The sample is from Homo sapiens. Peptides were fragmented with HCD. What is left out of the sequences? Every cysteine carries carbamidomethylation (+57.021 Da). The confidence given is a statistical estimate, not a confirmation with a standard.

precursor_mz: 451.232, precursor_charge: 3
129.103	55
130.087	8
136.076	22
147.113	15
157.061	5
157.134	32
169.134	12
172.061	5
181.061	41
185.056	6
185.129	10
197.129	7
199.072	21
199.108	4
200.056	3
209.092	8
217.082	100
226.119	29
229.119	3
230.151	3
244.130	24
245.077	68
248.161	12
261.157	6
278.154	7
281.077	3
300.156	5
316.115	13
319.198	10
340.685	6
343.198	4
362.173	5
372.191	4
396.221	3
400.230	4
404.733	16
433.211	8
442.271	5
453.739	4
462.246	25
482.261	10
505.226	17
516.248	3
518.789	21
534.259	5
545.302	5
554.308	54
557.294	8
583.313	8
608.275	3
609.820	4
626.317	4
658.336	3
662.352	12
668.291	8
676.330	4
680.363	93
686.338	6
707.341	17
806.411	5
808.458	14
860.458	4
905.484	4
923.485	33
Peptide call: DEAIDKPTYATK
How sure: secure
Modifications: none
Elemental formula: C59H94N14O22
Theoretical neutral mass: 1350.6667 Da
Backbone bonds with an ion: 10 of 11
From protein: Actin-related protein 3B (ACTR3B, Q9P1U1)
Protein positions: 64-75
Peak annotations: 147.11 -> y1, 248.16 -> y2, 319.20 -> y3, 482.26 -> y4, 583.31 -> y5, 680.36 -> y6, 340.69 -> y6^2, 808.46 -> y7, 404.73 -> y7^2, 923.49 -> y8, 462.25 -> y8^2, 518.79 -> y9^2, 554.31 -> y10^2, 245.08 -> b2, 316.12 -> b3, 129.10 -> y1-H2O, 130.09 -> y1-NH3, 230.15 -> y2-H2O, 662.35 -> y6-H2O, 396.22 -> y7-NH3^2, 545.30 -> y10-H2O^2, 609.82 -> y11-H2O^2, 217.08 -> a2, 157.13 -> int AI-CO, 185.13 -> int AI, 199.11 -> int PT, 229.12 -> int ID, 244.13 -> int DK, 300.16 -> int AID, 362.17 -> int PTY, 433.21 -> int PTYA, 534.26 -> int PTYAT, 136.08 -> immonium Y